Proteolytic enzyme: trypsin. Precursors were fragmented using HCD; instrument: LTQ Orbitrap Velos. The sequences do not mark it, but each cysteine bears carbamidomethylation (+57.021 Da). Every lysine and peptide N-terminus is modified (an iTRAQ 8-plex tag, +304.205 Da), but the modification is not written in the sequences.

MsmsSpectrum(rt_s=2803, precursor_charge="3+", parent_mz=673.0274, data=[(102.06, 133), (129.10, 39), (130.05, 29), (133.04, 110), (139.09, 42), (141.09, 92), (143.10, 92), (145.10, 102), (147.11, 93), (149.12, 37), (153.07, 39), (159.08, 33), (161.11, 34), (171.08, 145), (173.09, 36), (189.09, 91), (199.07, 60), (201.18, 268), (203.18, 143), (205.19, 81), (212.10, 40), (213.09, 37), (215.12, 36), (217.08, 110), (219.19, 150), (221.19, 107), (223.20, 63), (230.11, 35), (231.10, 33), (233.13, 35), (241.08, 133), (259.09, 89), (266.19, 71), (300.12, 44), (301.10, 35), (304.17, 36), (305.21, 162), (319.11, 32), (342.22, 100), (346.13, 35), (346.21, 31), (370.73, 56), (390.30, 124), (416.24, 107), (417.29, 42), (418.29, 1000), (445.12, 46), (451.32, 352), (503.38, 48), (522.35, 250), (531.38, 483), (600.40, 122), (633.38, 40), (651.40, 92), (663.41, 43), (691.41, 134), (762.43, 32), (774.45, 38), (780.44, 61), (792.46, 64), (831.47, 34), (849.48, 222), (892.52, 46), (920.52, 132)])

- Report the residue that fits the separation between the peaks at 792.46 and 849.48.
  Difference 57.02, in line with glycine (G) (residue mass 57.02).

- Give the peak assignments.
  102.06 imm E, 133.04 imm C(cam), 159.08 internal TG, 171.08 internal TS-18, 173.09 internal AT, 189.09 internal TS, 199.07 internal SE-18, 212.10 internal TGA-18, 217.08 internal SE, 230.11 internal TGA, 231.10 internal EE-28, 241.08 internal EE-18, 259.09 internal EE, 301.10 internal CTG-18, 305.21 intact tag, 319.11 internal CTG, 346.13 internal SEE, 390.30 a1, 418.29 b1, 451.32 y1, 503.38 a2, 522.35 y2, 531.38 b2, 633.38 y3-18, 651.40 y3, 663.41 a3, 691.41 b3, 762.43 y4-18, 780.44 y4, 792.46 b4, 831.47 b5-18, 849.48 b5, 892.52 a6, 920.52 b6

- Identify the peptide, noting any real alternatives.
  IICTGATSEEEAK
Reliability: 99%
Alternatives: nothing close

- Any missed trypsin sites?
  The peptide contains none.

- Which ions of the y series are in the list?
  y1, y2, y3 and y4.

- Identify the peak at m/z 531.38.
  Ion: b2. m/z: 531.38. Corresponds to the first 2 residues (II), charge 1+.

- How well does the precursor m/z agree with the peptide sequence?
  theoretical_mz=673.0292; error=-2.7 ppm.